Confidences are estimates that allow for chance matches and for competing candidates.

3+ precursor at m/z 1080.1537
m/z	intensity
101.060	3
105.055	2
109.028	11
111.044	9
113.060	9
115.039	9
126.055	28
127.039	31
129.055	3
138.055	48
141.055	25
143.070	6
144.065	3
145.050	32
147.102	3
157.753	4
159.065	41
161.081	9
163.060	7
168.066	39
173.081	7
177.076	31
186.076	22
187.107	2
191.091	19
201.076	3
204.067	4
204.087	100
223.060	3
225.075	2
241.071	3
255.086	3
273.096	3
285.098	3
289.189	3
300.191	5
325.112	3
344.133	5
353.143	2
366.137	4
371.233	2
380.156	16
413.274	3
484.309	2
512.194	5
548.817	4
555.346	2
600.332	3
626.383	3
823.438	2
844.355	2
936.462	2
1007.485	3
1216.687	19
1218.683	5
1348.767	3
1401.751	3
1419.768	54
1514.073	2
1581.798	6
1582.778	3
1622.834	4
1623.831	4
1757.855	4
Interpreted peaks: 289.189 is y3; 187.107 is b2; 300.191 is b3; 413.274 is b4; 484.309 is b5; 555.346 is b6; 626.383 is b7; 138.055 is HexNAc fragment; 144.065 is HexNAc fragment; 168.066 is HexNAc-2H2O; 186.076 is HexNAc-H2O; 204.087 is HexNAc; 366.137 is HexHexNAc; 512.194 is HexHexNAcFuc; 1216.687 is Y0; 1419.768 is Y1; 1622.834 is Y2; 1623.831 is Y2 iso1
Top hit: SVIIAAANSTAAK with an N-glycan of about 2020 Da, composition not settled, taking the precursor as the M+2 isotope peak (90%)

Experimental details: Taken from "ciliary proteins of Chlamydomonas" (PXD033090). Sample species: Chlamydomonas reinhardtii. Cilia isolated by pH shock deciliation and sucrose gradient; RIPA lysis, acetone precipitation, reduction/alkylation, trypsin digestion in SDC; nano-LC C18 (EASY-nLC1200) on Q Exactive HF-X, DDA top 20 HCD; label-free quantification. Sample details: strain: 21gr (CC-1690, mt+); genotype: wild type; material: cilia. Proteins were digested with trypsin. Spectra were acquired by HCD fragmentation.